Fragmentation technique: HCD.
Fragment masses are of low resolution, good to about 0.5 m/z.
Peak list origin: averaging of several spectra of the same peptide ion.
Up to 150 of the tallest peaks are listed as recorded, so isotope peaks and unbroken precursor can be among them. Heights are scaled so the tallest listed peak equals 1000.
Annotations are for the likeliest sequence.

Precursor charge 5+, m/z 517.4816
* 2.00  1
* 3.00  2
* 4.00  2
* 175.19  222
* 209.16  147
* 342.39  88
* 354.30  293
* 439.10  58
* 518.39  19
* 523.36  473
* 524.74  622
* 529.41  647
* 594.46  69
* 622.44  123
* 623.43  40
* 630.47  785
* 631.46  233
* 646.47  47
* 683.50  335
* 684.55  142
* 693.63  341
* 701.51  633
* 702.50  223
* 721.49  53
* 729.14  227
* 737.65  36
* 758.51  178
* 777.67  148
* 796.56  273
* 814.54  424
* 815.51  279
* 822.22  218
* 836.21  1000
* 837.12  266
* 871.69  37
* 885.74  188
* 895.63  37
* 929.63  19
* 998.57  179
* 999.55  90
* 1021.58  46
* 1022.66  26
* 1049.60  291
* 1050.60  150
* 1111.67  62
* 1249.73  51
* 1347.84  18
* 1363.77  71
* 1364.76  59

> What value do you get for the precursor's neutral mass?
Applying (m/z − 1.00728) × 5 yields 2582.372 Da.

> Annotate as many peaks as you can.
{"175.19": "y1", "529.41": "y5", "630.47": "y6", "701.51": "y7", "814.54": "y8", "209.16": "b2", "758.51": "b7", "1049.60": "b10", "622.44": "b12^2", "439.10": "b13^3", "693.63": "b14^2", "729.14": "b15^2", "524.74": "b16^3", "836.21": "b17^2", "885.74": "b18^2", "354.30": "y3-NH3", "683.50": "y7-H2O", "796.56": "y8-H2O", "895.63": "y9-H2O", "777.67": "b16-H2O^2", "1021.58": "a10", "631.46": "y6+i", "684.55": "y7-H2O+i", "702.50": "y7+i", "1050.60": "b10+i"}

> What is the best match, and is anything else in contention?
1. HADHLALGPHPPAAADVVLATSAPVR, probability 99%